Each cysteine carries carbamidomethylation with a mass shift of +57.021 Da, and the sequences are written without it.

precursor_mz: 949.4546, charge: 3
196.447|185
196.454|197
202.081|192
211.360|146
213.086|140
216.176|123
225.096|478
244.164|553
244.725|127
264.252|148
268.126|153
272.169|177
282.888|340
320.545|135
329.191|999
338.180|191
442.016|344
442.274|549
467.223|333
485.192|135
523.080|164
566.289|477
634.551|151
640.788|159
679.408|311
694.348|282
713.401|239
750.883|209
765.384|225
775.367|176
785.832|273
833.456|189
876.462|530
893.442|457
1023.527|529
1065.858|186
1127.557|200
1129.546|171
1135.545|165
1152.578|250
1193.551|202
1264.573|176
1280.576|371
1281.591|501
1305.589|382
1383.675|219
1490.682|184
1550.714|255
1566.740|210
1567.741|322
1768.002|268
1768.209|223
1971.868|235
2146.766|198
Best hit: SHLEVQAQGENSPSTEEFYNR(cit)IGPR
Conf.: secure, 99%
Calculated mass: 2845.3267 Da
Protein's organism: Sparus aurata
Residues whose order the peaks leave open: S1-H2, G9-N11, P13-E16, N20-R21, P24-R25
Fragment matches:
  202.08 internal-NS
  225.10 b2
  272.17 y2
  329.19 y3
  338.18 b3
  442.27 y4
  467.22 b4
  566.29 b5
  640.79 b12^2+
  694.35 b6
  713.40 y6
  765.38 b7
  775.37 y13-NH3^2+
  876.46 y7
  893.44 b8
  1023.53 y8
  1135.55 y9-NH3
  1152.58 y9
  1193.55 b11
  1280.58 b12
  1566.74 y13
  1567.74 y13 M+1

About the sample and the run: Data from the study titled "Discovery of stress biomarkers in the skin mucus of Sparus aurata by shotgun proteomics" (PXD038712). The material is from Sparus aurata. Sample conditions: material: skin mucus; treatment: repeated net-handling. The enzyme used for digestion was trypsin. Instrument used: Q Exactive.